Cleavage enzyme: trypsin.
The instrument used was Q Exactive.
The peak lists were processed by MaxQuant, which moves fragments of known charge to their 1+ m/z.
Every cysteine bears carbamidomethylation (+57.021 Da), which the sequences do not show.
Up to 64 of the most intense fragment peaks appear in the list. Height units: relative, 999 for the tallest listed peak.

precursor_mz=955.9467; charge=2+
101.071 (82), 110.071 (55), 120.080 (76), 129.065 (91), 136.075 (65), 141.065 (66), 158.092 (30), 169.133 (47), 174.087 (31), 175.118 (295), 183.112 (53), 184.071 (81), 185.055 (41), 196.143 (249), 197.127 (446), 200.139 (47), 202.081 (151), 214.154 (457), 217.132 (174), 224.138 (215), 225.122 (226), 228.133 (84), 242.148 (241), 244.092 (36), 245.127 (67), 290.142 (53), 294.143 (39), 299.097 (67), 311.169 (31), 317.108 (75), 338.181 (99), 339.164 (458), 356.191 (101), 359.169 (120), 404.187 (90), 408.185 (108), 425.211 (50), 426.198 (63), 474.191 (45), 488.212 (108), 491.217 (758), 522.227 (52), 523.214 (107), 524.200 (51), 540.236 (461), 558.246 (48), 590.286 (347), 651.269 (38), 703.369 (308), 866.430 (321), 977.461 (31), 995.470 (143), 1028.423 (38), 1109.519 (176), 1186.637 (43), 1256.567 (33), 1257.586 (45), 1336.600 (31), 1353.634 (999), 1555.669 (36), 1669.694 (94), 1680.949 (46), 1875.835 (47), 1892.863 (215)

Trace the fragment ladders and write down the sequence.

Precursor m/z 955.9467, charge 2+, neutral mass 1909.879 Da.

y series, read from the C-terminus, starting from water plus a proton (19.018):
y1 175.118: +156.100 = R
y2 290.142: +115.024 = D
y3 404.187: +114.045 = N
y4 491.217: +87.030 = S
y5 590.286: +99.069 = V
y6 703.369: +113.083 = L/I
y7 866.430: +163.061 = Y
y8 995.470: +129.040 = E
y9 1109.519: +114.049 = N
y11 1353.634: +244.115 = a gap that fits F + P, or L/I + M (order open)
Interval from the last y ion to the full peptide (MH+): 557.25 = a gap, not read here

b ladder, starting at 1.007 for a proton, read from the N-terminus:
b2 242.148: +241.141 = a gap that fits L/I + Q (order open)
b3 356.191: +114.043 = N
b5 558.246: +202.055 = a gap that fits D + S (order open)

The steps fix [gap 241.141]N[gap 202.055][gap 244.115]NEYLVSNDR, where a mass stands for residues that they leave open. Each L may be isoleucine.

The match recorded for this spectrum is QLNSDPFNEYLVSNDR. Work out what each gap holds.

QL weighs 241.143, for the gap of 241.141.
SD weighs 202.059, for the gap of 202.055.
PF weighs 244.121, for the gap of 244.115.
Total: 1909.881 Da calculated, 1909.879 Da from the precursor.

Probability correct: 0.99
Ion assignments:
101.071: a1
120.080: imm F
136.075: imm Y
158.092: y1-NH3
174.087: int NS-CO
175.118: y1
184.071: int NS-H2O
200.139: int LN-CO
202.081: int NS
214.154: a2
217.132: int PF-CO
224.138: b2-H2O
225.122: b2-NH3
228.133: int LN
242.148: b2
244.092: int NE
245.127: int PF
290.142: y2
299.097: int NSD-H2O
317.108: int NSD
338.181: b3-H2O
339.164: b3-NH3
356.191: b3
359.169: int PFN
404.187: y3
425.211: b4-H2O
426.198: b4-NH3
474.191: y4-NH3
488.212: int PFNE
491.217: y4
540.236: b5-H2O
558.246: b5
590.286: y5
651.269: int PFNEY
703.369: y6
866.430: y7
977.461: y8-H2O
995.470: y8
1028.423: b9-NH3
1109.519: y9
1336.600: y11-NH3
1353.634: y11